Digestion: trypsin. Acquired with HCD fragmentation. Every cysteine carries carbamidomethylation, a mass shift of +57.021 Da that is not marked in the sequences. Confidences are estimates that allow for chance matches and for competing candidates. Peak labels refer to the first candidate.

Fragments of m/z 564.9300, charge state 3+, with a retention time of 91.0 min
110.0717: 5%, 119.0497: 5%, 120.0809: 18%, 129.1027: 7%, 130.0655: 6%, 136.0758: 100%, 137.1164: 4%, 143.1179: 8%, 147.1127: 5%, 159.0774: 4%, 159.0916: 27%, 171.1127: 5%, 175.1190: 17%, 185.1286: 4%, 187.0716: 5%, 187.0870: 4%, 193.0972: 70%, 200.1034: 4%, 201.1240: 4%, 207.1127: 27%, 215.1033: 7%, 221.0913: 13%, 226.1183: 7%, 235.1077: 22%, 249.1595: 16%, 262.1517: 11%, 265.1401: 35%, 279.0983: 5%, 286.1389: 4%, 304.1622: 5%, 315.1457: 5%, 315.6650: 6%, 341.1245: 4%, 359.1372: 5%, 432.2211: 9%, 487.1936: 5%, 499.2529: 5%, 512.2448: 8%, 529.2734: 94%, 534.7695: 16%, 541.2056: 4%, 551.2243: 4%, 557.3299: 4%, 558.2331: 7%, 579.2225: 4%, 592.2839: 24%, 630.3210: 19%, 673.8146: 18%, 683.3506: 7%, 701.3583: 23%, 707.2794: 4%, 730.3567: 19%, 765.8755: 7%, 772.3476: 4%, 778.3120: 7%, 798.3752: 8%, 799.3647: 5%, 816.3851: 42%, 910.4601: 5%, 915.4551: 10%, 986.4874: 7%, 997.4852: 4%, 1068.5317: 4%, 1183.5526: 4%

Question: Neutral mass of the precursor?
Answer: In daltons, 1691.768, from (m/z − 1.00728) × 3.

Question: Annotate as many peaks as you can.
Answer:
136.0758,immonium Y
529.2734,y4
193.0972,a2
816.3851,y7
265.1401,y4 2+
159.0916,immonium W
701.3583,y6
630.3210,y5
175.1190,y1
221.0913,b2
915.4551,y8
432.2211,y3
798.3752,y7-H2O
143.1179,int AV-CO
512.2448,y4-NH3
683.3506,y6-H2O
226.1183,int PQ
986.4874,y9
778.3120,b7
215.1033,int VD
315.6650,y5 2+
171.1127,int AV
279.0983,int YD
359.1372,int DGW
487.1936,int DGWQ
187.0716,int DA
315.1457,int WQ
799.3647,y7-NH3
304.1622,y2
159.0774,int DA-CO
551.2243,a5
286.1389,int AVD
707.2794,b6
200.1034,int QA
579.2225,b5

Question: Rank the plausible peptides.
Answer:
1. GYDGWQAVDATPQER, probability 0.90

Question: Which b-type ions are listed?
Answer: b2, b5, b6 and b7.

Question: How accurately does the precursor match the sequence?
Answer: Referenced to the computed m/z of 564.9253, the error is +8.4 ppm.

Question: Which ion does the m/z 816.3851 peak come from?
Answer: Ion: y7. m/z: 816.3851. Corresponds to the last 7 residues (DATPQER), charge 1+.